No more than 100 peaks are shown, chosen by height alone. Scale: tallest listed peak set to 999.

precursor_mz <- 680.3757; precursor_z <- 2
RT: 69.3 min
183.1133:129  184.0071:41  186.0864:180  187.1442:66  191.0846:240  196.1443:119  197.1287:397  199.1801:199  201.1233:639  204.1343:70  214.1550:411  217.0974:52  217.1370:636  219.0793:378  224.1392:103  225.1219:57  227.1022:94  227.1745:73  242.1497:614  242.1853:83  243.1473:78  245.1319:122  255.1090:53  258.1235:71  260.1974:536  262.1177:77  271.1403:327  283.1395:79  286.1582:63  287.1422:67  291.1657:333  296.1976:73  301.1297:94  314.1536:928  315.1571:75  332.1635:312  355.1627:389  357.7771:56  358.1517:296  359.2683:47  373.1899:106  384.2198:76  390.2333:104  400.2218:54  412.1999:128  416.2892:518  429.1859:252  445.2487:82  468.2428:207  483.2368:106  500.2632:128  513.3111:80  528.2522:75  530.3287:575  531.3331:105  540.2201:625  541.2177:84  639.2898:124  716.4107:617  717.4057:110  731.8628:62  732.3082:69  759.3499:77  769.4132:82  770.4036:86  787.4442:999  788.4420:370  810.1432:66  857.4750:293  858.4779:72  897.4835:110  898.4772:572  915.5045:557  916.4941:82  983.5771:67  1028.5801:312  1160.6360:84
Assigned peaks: 260.1974 y2 +LK; 359.2683 y3 +V; 416.2892 y4 +G; 530.3287 y5 +N; 716.4107 y6 +W; 787.4442 y7 +A; 915.5045 y8 +Q; 1028.5801 y9 +L; 201.1233 b2 +LS; 332.1635 b3 +M; 445.2487 b4 +L; 242.1853 y2-H2O; 513.3111 y5-NH3; 898.4772 y8-NH3; 183.1133 b2-H2O; 314.1536 b3-H2O; 191.0846 internal-SM-CO; 214.1550 internal-LQ-CO; 217.1370 internal-ML-CO; 219.0793 internal-SM; 242.1497 internal-LQ; 245.1319 internal-ML; 258.1235 internal-AW; 271.1403 internal-NGV; 301.1297 internal-WN; 358.1517 internal-WNG; 373.1899 internal-MLQ; 429.1859 internal-AWNG; 315.1571 b3-H2O 13C; 531.3331 y5 13C; 788.4420 y7 13C
Possible peptides:
  LSMLQAWNGVLK, high, 99%
Molecular formula: C62H102N16O16S | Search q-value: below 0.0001 | From protein: Mitochondrial carrier protein (LMXM_18_1300, E9ARR4) | Position in protein: 153-164 | Taxon: Leishmania mexicana | Residues the ladder does not order: L1-S2, L11-K12

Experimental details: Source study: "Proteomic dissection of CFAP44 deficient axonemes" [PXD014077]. Organism of origin: Leishmania mexicana MHOM/GT/2001/U1103. Sample details: strain: MHOM/GT/2001/U1103 Cas9 T7; material: flagellar skeletons (axonemes) of promastigotes; genotype: parental (Cas9 T7); extract: detergent- and salt-insoluble flagellar skeleton fraction. Proteins were subjected to digestion with trypsin. Instrument and fragmentation method: Q Exactive, HCD.